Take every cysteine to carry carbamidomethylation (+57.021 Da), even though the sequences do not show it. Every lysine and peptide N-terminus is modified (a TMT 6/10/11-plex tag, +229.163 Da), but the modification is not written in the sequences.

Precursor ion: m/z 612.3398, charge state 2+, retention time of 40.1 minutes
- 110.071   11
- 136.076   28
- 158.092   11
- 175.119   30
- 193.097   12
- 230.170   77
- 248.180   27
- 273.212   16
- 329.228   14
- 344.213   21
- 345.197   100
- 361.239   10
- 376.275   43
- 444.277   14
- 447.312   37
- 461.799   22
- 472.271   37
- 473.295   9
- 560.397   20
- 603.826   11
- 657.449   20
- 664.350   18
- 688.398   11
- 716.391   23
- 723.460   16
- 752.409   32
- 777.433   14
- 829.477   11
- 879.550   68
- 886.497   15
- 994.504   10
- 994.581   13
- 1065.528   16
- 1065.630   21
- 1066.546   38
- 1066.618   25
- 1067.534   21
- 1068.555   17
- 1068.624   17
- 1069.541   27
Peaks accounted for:
tag ion 230.170
b2 472.271
y6 752.409
y1 175.119
imm(Y) 136.076
b4 716.391
b1 344.213
b6 886.497
a2 444.277
a4 688.398
b5 829.477
y1-NH3 158.092
precursor-NH3++ 603.826
Interpretation: NQPFLGYR (prob. 99%)
Mods: only the fixed ones
Monoisotopic mass: 1222.6661 Da
Mass error: -0.9 ppm
Bonds covered: 6 of 7
Protein: Long-chain fatty acid transport protein 5 (Slc27a5, Q4LDG0)
Protein positions: 501-508
Species: Mus musculus
Stretches of unproven order: P3-F4

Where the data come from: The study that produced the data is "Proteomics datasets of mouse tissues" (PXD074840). Origin (species): Mus musculus. Proteolysis: trypsin. For these measurements the instrument was Orbitrap Exploris 240 and fragmentation was done by HCD.